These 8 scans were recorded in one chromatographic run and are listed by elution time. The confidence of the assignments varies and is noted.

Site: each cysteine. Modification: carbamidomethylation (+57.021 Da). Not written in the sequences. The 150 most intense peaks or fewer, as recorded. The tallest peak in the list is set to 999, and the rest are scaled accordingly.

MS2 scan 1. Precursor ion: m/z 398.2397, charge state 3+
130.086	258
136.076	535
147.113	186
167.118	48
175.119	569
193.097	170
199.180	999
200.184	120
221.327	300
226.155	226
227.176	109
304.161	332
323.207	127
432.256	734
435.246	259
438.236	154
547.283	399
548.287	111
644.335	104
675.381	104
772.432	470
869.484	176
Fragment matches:
ion	m/z
y1+ +K	147.113
y3+ +ER	432.256
y4+ +N(+0.98)	547.283
y5+ +K	675.381
y6+ +P	772.432
y7+ +P	869.484
y7++	435.246
b2+ +LL	227.176
y1-NH3+	130.086
a2+	199.180
int. PK	226.155
int. PPK	323.207
int. PPKN(+0.98)	438.236
a2+ isotope	200.184
y4+ isotope	548.287
Potential peptides:
1. LLPPPKN(+0.98)ERK - almost certain
Calculated mass: 1191.6976 Da
Neutral mass: 1191.697 Da
Order taken from the database: E8-R9

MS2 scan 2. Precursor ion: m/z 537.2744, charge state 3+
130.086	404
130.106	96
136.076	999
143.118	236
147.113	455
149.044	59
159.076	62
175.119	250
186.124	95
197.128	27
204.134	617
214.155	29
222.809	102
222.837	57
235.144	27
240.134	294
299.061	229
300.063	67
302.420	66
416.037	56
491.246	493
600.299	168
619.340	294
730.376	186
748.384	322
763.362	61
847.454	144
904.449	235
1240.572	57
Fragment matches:
ion	m/z
y1+ +K	147.113
y2+ +G	204.134
y5+ +GTQ(+0.98)	491.246
y6+ +K	619.340
y7+ +E	748.384
y8+ +V	847.454
y11+ +N(+0.98)DY	1240.572
b5+	600.299
b6+ +Y	763.362
y1-NH3+	130.086
y2-H2O+	186.124
y7-H2O+	730.376
b2-NH3+	240.134
int. GT	159.076
Y immonium	136.076
Potential peptides:
1. KQIN(+0.98)DYVEKGTQ(+0.98)GK - highly likely
2. KQ(+0.98)INDYVEKGTQ(+0.98)GK - less likely
Positional isomers that this scan does not fully resolve.
Calculated mass: 1608.7995 Da
Neutral mass: 1608.801 Da
Order taken from the database: K1-I3, N4-D5, G10-Q12

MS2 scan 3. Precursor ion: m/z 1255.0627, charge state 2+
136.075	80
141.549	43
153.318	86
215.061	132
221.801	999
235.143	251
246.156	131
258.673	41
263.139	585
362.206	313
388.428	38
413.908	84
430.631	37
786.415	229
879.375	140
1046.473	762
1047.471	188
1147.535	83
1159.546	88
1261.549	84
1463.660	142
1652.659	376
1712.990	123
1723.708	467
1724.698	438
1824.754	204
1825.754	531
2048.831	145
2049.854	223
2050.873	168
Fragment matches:
ion	m/z
y2+ +AR	246.156
y9+	1046.473
y11+ +NT	1261.549
y15+	1652.659
y16+ +A	1723.708
y17+ +T	1824.754
y19+ +SH	2048.831
b2+ +YV	263.139
b3+ +V	362.206
b7+	786.415
b14+	1463.660
a2+	235.143
Y immonium	136.075
y9+ isotope	1047.471
y16+ isotope	1724.698
Potential peptides:
1. YVVVSHTAGSSCNTPASCQQQ(+0.98)AR - about even
2. YVVVSHTAGSSCNTPASCQ(+0.98)QQAR - less likely
3. YVVVSHTAGSSCNTPASCQQ(+0.98)QAR - less likely
Positional isomers that this scan does not fully resolve.
Neutral mass: 2508.111 Da

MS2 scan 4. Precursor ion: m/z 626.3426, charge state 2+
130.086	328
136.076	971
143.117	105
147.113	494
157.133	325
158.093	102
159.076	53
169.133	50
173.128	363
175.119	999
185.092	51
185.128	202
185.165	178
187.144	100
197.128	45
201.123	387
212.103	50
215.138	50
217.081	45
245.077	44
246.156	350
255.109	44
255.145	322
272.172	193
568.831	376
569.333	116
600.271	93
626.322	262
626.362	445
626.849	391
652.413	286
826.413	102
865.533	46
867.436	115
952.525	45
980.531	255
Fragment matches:
ion	m/z
y1+ +R	175.119
y2+ +P	272.172
y6+	652.413
y8+ +VN	865.533
y10++ +RN(+0.98)	568.831
b5+	600.271
b8+ +PVA	867.436
b9+ +L	980.531
y1-NH3+	158.093
y2-NH3+	255.145
b2-NH3+	255.109
a9+	952.525
y10++ isotope	569.333
Potential peptides:
1. N(+0.98)RN(+0.98)VNPVALPR - highly likely
2. N(+0.98)RNVN(+0.98)PVALPR - less likely
Positional isomers that this scan does not fully resolve.
Calculated mass: 1250.6731 Da
Neutral mass: 1250.671 Da
Order taken from the database: R2-N3, V4-N5, P6-A8

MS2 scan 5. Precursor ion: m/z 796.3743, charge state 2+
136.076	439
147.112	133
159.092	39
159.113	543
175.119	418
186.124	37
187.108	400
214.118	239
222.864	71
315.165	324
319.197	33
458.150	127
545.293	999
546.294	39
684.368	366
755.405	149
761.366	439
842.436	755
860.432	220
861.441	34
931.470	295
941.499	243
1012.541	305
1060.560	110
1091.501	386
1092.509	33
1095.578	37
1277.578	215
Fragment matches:
ion	m/z
y1+ +K	147.112
y3+ +AT	319.197
y5+ +PE	545.293
y7+ +SQ(+0.98)	761.366
y8+ +V	860.432
y9+ +A	931.470
y10+ +C	1091.501
y11+ +W	1277.578
b2+ +SV	187.108
b3+ +Q	315.165
a2+	159.113
W immonium	159.092
y5+ isotope	546.294
y8+ isotope	861.441
y10+ isotope	1092.509
Potential peptides:
1. SVQWCAVSQ(+0.98)PEATK - almost certain
Calculated mass: 1590.7348 Da
Neutral mass: 1590.734 Da
Order taken from the database: S1-V2, S8-Q9, P10-E11, A12-T13

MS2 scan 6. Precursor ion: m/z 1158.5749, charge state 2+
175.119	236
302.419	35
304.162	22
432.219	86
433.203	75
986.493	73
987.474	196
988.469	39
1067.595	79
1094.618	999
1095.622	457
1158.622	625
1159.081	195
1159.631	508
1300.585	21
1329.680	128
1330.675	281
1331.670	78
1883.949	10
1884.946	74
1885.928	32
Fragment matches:
ion	m/z
y1+ +R	175.119
y2+ +E	304.162
y3+ +Q	432.219
y8+	987.474
b12+	1329.680
b17+	1884.946
y8+ isotope	988.469
Potential peptides:
1. AVSNEIVRFPTDQ(+0.98)LTPDQER - about even
2. AVSNEIVRFPTDQLTPDQ(+0.98)ER - less likely
Positional isomers that this scan does not fully resolve.
Neutral mass: 2315.135 Da

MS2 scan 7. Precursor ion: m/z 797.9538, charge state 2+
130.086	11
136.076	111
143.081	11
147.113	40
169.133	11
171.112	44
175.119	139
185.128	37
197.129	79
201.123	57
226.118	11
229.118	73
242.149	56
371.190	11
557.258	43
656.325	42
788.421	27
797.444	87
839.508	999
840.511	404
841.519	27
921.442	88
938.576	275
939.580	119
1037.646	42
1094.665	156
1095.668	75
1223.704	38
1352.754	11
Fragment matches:
ion	m/z
y1+ +K	147.113
b2+ +LG	171.112
b3+ +A	242.149
y1-NH3+	130.086
Potential peptides:
1. LGAPQ(+0.98)THLGLKSMIK - less likely
2. LGAPQTHLGLKSMIK isolated at M+1 - less likely
3. LAGPAPAGGVLDKDGKK isolated at M+1 - less likely
Neutral mass: 1593.893 Da

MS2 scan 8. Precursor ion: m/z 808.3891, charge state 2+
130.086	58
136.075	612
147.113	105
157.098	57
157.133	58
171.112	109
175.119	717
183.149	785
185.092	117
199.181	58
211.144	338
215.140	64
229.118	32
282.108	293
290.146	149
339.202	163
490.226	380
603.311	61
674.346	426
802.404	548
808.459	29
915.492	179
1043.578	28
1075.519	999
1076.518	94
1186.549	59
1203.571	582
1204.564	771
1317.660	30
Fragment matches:
ion	m/z
y1+ +R	175.119
y2+ +N(+0.98)	290.146
y4+ +AE	490.226
y5+ +I	603.311
y6+ +A	674.346
y7+ +Q	802.404
y8+ +I	915.492
y9+ +C	1075.519
y10+ +Q	1203.571
y10-NH3+	1186.549
b3-H2O+	282.108
int. SP-CO	157.098
int. PI-CO	183.149
int. SP	185.092
int. PI	211.144
int. PIQ	339.202
y9+ isotope	1076.518
y10+ isotope	1204.564
Potential peptides:
1. DSPIQCIQAIAEN(+0.98)R - almost certain
Calculated mass: 1614.7672 Da
Neutral mass: 1614.764 Da
Order taken from the database: D1-I4, A11-E12

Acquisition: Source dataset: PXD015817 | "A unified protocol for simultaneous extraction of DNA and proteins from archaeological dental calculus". Material from Homo sapiens was analysed. The study tests a unified protocol that extracts DNA and proteins together from archaeological dental calculus, against standard DNA-only and protein-only (FASP) protocols. Calculus from several individuals of differing age and preservation was extracted with both protein protocols at two starting weights (2 mg and 10 mg) and analysed by LC-MS/MS. Calculus UV irradiated, milled and subsampled; proteins extracted with the unified DNA/protein protocol or modified FASP from 2 or 10 mg; tryptic digests run by nanoLC-MS/MS on a Q Exactive HF with an ACQUITY UPLC M-Class system. The sample was digested using trypsin.